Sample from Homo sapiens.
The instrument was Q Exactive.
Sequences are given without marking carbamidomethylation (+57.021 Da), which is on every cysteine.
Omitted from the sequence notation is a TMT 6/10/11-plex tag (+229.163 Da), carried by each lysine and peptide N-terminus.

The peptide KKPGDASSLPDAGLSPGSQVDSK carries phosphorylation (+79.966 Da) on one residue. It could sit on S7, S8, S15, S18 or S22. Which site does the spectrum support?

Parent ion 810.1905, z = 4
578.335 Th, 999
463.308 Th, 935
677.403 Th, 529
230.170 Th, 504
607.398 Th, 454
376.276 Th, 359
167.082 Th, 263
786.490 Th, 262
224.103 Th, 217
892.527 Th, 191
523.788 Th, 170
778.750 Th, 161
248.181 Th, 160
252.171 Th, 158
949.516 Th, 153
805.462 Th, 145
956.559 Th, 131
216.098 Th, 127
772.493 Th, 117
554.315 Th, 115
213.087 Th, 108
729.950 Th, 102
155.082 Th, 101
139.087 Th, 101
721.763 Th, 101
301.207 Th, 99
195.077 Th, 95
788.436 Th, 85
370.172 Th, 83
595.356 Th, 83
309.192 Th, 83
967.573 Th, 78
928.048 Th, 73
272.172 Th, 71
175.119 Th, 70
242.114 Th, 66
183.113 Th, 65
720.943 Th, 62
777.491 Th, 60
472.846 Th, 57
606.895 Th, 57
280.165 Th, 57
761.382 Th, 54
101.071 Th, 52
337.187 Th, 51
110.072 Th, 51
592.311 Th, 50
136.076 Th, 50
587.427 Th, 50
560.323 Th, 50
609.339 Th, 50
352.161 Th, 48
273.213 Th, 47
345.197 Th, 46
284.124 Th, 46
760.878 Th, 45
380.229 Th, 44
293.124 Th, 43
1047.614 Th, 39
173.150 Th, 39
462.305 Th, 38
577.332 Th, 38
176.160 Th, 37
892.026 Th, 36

What is seen for y8(2+) at 523.788 and y7 at 949.516 fits S15 and does not fit S18. On the basis of b8(2+) at 729.950, b9(2+) at 786.490 and b13(2+) at 956.559, the site that fits is S15, not S8. S15 fits y2 at 463.308, y8(2+) at 523.788 and y3 at 578.335; the alternative, S22, fails to. It sits on S15: KKPGDASSLPDAGLS(ph)PGSQVDSK.

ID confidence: near certain, 98%
Explained peaks: y1 = 376.276, y2 = 463.308, y3 = 578.335, y4 = 677.403, y5 = 805.462, y7 = 949.516, y8(2+) = 523.788, b1 = 587.427, b2(2+) = 472.846, b5(2+) = 607.398, b8(2+) = 729.950, b9(2+) = 786.490, b11(3+) = 595.356, b12(2+) = 928.048, b13(2+) = 956.559, y3-H2O = 560.323, y5-NH3 = 788.436, b8-H2O(2+) = 720.943, b9-H2O(2+) = 777.491, b15-H3PO4(2+) = 1047.614, int(PG) = 155.082, int(PD) = 213.087, int(SQ) = 216.098, int(PGS-H2O) = 224.103, int(PGS) = 242.114, int(PDA) = 284.124, int(PGSQ) = 370.172, Q immonium = 101.071, tag ion = 230.170